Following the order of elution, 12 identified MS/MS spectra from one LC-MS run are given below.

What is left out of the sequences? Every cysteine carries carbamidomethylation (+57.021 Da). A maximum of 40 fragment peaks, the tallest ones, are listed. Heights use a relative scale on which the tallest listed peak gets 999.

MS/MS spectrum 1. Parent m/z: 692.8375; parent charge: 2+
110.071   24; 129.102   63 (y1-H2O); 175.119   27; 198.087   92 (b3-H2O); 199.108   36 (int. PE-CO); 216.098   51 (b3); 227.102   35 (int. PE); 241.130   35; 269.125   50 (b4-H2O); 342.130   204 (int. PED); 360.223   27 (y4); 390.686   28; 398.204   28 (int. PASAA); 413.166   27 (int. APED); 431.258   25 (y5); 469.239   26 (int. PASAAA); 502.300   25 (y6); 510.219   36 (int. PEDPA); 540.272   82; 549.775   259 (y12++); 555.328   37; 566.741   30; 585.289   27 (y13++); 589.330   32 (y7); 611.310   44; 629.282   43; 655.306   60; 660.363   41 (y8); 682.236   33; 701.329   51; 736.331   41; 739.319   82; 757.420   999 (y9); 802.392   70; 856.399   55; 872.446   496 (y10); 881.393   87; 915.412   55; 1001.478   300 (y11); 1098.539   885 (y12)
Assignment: AGSAPEDPASAAAAAK - very high
Molecular formula: C57H93N17O23; Monoisotopic mass: 1383.6630 Da; Error: -1.9 ppm; Matched intensity: 81%; Cleavages seen: 10 of 15; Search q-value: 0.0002

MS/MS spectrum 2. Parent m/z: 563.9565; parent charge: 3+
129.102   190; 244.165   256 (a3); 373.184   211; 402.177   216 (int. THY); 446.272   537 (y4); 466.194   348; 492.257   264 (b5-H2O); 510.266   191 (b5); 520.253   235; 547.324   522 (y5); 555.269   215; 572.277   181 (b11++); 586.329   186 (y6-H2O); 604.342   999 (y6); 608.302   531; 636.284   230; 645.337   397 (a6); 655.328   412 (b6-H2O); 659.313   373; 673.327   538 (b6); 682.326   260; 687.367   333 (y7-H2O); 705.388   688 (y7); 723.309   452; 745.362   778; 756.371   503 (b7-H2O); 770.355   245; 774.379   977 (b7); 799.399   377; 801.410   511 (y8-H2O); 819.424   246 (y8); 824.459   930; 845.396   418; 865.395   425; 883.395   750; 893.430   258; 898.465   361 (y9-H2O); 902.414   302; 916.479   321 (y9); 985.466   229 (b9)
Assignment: TGITHYTPNTGTSALR - very high
Molecular formula: C72H116N22O25; Monoisotopic mass: 1688.8482 Da; Error: -0.3 ppm; Matched intensity: 54%; Cleavages seen: 8 of 15; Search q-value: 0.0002

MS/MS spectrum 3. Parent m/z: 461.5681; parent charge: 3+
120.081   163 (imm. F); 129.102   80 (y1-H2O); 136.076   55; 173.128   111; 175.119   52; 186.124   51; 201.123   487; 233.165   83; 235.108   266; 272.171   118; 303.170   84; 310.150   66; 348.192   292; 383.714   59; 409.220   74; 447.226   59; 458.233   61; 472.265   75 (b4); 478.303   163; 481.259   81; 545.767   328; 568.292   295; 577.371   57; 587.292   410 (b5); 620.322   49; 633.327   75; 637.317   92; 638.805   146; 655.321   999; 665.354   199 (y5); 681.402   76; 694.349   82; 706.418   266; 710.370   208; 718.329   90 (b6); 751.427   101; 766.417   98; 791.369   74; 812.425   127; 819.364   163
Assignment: RAPFDMFDQKK - high
Molecular formula: C62H95N17O17S; Monoisotopic mass: 1381.6813 Da; Error: +0.9 ppm; Matched intensity: 16%; Cleavages seen: 3 of 10; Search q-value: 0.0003

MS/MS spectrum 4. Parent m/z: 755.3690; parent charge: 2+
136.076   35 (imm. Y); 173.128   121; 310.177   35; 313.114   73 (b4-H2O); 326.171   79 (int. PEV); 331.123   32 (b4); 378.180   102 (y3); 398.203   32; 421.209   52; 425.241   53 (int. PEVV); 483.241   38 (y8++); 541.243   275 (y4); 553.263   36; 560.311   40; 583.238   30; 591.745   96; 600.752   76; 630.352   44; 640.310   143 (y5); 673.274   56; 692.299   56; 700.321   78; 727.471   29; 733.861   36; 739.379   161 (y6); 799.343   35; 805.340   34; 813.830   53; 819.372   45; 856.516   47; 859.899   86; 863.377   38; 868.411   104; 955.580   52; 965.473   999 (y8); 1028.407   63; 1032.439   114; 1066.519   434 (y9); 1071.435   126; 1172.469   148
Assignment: ADGSITPEVVYCAK - very high
Molecular formula: C65H104N16O23S; Monoisotopic mass: 1508.7181 Da; Error: +3.5 ppm; Matched intensity: 58%; Cleavages seen: 7 of 13; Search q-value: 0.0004

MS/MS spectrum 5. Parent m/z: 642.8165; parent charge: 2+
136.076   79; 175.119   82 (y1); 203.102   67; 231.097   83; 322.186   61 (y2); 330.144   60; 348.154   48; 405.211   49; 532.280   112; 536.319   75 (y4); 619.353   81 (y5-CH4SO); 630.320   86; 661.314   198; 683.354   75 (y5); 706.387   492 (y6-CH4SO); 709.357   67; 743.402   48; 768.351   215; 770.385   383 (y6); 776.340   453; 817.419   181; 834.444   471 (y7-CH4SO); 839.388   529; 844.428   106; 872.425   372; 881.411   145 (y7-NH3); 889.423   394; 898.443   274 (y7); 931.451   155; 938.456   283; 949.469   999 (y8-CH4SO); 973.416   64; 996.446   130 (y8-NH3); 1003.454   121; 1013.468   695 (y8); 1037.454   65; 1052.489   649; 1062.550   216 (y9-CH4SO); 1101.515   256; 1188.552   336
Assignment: ASLDQSM[Oxidation]TLFR - very high
Molecular formula: C54H89N15O19S; Monoisotopic mass: 1283.6180 Da; Error: +0.4 ppm; Matched intensity: 45%; Cleavages seen: 7 of 10; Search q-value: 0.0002

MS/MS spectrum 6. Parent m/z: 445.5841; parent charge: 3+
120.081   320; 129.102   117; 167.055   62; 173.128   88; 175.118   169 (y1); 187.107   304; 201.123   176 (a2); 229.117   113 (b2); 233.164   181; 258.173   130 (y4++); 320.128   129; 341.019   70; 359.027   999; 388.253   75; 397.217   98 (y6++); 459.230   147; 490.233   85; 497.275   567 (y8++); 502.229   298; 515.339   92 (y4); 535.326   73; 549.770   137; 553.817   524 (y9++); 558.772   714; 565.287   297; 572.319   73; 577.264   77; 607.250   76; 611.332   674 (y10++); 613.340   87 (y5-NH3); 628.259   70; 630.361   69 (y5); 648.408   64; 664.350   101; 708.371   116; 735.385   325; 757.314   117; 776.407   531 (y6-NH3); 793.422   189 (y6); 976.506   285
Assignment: IDITVYDALRR - very high
Molecular formula: C59H99N17O18; Monoisotopic mass: 1333.7354 Da; Error: -3.7 ppm; Matched intensity: 39%; Cleavages seen: 7 of 10; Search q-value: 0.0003

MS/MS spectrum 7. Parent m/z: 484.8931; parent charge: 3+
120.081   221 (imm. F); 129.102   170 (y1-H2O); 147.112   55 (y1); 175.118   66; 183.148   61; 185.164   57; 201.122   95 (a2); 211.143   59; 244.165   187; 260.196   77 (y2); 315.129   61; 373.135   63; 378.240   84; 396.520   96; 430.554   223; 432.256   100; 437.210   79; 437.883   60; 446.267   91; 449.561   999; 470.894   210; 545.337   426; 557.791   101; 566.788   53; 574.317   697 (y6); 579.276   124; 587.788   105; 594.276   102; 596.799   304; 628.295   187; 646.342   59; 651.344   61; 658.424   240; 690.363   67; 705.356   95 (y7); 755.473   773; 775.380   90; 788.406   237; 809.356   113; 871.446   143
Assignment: DLQEDFMGGAELK - high
Molecular formula: C62H97N15O23S; Monoisotopic mass: 1451.6602 Da; Error: -1.9 ppm; Matched intensity: 20%; Cleavages seen: 4 of 12; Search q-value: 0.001

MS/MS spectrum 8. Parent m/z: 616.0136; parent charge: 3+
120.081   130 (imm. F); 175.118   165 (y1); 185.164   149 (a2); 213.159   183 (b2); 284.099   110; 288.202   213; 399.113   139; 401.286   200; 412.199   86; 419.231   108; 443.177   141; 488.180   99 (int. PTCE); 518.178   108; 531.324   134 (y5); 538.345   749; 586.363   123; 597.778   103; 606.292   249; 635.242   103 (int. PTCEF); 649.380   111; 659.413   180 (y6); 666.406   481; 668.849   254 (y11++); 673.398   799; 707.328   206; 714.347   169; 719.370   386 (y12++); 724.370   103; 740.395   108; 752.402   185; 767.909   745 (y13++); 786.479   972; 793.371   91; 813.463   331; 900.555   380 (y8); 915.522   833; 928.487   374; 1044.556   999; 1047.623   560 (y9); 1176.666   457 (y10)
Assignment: VLVPTCEFIQKLTAAR - very high
Molecular formula: C83H140N22O23S; Monoisotopic mass: 1845.0182 Da; Error: +0.4 ppm; Matched intensity: 33%; Cleavages seen: 10 of 15; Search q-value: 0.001

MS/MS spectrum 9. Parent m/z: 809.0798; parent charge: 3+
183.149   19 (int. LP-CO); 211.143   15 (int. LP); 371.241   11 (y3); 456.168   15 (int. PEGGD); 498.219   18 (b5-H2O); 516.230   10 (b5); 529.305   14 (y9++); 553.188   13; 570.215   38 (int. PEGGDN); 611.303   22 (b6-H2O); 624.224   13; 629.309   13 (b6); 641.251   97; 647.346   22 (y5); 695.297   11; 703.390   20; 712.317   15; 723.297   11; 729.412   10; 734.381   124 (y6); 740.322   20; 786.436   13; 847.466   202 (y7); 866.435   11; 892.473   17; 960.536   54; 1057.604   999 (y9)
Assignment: LTEDGLPEGGDNAVPIISFEVPR - high
Molecular formula: C107H169N27O37; Monoisotopic mass: 2424.2173 Da; Error: +0.1 ppm; Matched intensity: 83%; Cleavages seen: 7 of 22; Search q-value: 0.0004

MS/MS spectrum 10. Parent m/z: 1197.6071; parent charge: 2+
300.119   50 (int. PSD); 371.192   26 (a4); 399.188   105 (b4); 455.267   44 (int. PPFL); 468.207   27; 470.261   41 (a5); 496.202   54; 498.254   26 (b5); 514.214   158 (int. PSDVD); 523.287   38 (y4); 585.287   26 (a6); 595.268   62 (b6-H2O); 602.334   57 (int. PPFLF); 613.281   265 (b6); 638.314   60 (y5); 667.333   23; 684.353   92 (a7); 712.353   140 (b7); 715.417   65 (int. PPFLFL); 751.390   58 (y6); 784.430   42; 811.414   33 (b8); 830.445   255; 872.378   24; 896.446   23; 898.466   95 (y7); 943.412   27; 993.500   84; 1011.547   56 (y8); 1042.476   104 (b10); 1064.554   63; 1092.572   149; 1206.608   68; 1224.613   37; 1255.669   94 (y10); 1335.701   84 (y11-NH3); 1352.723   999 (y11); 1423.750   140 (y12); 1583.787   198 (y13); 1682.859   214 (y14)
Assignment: VPSDVDVVCAPPFLFLDYVNK - very high
Molecular formula: C112H168N24O32S; Monoisotopic mass: 2393.1977 Da; Error: +0.8 ppm; Matched intensity: 79%; Cleavages seen: 13 of 20; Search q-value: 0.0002

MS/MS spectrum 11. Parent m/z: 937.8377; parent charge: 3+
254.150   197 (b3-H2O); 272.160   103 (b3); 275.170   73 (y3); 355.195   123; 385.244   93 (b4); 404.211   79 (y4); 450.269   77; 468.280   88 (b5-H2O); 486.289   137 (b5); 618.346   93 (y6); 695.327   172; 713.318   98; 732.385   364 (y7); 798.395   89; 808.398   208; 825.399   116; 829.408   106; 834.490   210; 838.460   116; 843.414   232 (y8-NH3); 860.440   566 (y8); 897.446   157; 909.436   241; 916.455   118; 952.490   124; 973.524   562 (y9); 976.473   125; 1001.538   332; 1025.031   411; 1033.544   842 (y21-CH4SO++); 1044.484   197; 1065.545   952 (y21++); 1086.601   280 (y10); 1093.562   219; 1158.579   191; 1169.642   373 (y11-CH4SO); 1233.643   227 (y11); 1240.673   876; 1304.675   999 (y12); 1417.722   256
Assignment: ASLITPVPGGVGPM[Oxidation]TIAM[Oxidation]LLQNTLEGAK - high
Molecular formula: C123H211N31O39S2; Monoisotopic mass: 2810.4922 Da; Error: -0.3 ppm; Matched intensity: 58%; Cleavages seen: 13 of 27; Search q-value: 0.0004

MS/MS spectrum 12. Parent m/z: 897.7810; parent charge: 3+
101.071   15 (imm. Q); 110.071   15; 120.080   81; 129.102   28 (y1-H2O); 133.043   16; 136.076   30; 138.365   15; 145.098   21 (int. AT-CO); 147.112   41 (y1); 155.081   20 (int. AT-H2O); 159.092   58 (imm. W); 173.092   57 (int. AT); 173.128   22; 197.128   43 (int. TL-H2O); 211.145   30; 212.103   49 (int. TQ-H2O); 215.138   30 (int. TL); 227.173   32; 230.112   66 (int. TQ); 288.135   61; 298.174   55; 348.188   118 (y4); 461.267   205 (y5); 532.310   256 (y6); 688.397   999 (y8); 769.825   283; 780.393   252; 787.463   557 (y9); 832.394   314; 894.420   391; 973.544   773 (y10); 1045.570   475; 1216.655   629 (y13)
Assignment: AMATQDDDATLTQLATAWVGVALGGSK - high
Molecular formula: C115H187N31O41S; Monoisotopic mass: 2690.3221 Da; Error: -0.4 ppm; Matched intensity: 66%; Cleavages seen: 8 of 26; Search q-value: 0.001

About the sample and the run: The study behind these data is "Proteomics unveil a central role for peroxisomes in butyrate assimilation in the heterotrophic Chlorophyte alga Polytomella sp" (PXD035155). In terms of species, the sample is from Polytomella sp. SAG 198.80. Recorded for this sample: strain: SAG 198.80; material: cells; medium: HBP medium with butyrate (1 gC/L); time: exponential growth phase. The enzyme used for digestion was trypsin. Mass spectrometer used: Q Exactive HF.